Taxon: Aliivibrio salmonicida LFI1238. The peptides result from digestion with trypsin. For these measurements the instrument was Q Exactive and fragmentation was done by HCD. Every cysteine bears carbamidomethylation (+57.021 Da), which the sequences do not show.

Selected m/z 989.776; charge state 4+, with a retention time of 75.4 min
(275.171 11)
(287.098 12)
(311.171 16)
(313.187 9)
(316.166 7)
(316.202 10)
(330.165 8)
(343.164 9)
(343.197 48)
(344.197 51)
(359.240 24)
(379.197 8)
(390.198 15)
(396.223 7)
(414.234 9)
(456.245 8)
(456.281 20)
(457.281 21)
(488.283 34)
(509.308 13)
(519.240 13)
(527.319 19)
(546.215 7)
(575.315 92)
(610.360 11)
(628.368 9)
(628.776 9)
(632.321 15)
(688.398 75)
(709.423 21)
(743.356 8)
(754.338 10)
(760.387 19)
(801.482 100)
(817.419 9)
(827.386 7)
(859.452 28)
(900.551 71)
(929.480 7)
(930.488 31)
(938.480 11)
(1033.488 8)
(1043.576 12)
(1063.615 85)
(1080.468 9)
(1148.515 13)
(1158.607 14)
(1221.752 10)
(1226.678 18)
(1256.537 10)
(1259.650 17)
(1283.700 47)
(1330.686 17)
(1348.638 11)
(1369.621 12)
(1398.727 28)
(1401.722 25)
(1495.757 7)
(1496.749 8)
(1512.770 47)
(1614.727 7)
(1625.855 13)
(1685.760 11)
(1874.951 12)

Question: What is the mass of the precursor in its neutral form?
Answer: The expression (m/z − 1.00728) × 4 evaluates to 3955.075 Da.

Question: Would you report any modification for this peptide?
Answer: The answer is no.

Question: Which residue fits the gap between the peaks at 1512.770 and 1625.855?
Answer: Gap: 113.085 | Match: leucine or isoleucine (L/I) | Residue mass: 113.084

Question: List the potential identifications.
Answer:
1. TLQLATVDSEGKPNVSYAPFVLLNDGYYVLISEIAR, 0.99

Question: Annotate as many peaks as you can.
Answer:
287.098: internal NDG
311.171: internal PNV
313.187: internal QLA
316.166: internal APF
330.165: internal ISE
343.164: internal LND
343.197: b3+
344.197: internal PFV
359.240: y3+
414.234: internal QLAT
456.245: internal LLND
456.281: b4+
457.281: internal PFVL
488.283: y4+
509.308: b5-H2O+
527.319: b5+
575.315: y5+
610.360: b6-H2O+
628.368: b6+
688.398: y6+
709.423: b7-H2O+
801.482: y7+
900.551: y8+
1063.615: y9+
1158.607: y20++
1226.678: y10+
1283.700: y11+
1398.727: y12+
1512.770: y13+
1625.855: y14+
1874.951: b18+

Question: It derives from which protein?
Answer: Heme uptake and utilization protein HuvZ (huvZ, B6EN22), residues 27 to 62.

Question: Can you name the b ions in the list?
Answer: b3, b4, b5, b6 and b18.

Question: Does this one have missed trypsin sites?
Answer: Missed sites: 0.